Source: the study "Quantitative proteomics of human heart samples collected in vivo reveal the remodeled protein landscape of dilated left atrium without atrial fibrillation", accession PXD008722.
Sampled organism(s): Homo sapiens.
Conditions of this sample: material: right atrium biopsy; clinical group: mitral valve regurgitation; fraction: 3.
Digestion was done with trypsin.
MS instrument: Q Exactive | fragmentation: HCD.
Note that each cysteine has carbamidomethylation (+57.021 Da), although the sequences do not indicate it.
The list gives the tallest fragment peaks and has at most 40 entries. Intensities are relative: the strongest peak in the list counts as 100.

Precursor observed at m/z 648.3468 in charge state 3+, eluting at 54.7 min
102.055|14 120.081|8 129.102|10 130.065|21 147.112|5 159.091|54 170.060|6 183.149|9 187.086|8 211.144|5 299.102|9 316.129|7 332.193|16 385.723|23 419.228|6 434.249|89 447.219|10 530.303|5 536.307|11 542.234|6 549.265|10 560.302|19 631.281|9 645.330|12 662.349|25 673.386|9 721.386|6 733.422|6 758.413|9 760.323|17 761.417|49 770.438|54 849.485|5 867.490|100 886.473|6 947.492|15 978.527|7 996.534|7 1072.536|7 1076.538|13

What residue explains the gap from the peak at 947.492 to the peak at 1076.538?
The gap comes to 129.046. The residue that fits is glutamate (E), residue mass 129.043.

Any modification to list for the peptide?
Nope.

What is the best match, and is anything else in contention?
KDSAFLVWEPPIIDGGAK
Confidence: high, 99%

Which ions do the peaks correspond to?
immonium E 102.055, immonium F 120.081, y1-H2O 129.102, y1 147.112, immonium W 159.091, int PI-CO 183.149, int PI 211.144, int WE 316.129, y4 332.193, y8++ 385.723, int SAFL 419.228, y9++ 434.249, y5 447.219, int PPIID 536.307, b5 549.265, y6 560.302, b6 662.349, y7 673.386, a7 733.422, b7 761.417, y8 770.438, y9-H2O 849.485, y9 867.490, b8 947.492, y10-H2O 978.527, y10 996.534, b9 1076.538

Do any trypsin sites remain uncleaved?
1 skipped, after K1.

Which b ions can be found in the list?
b5, b6, b7, b8 and b9.

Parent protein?
Titin (TTN, Q8WZ42), residues 25056 to 25073.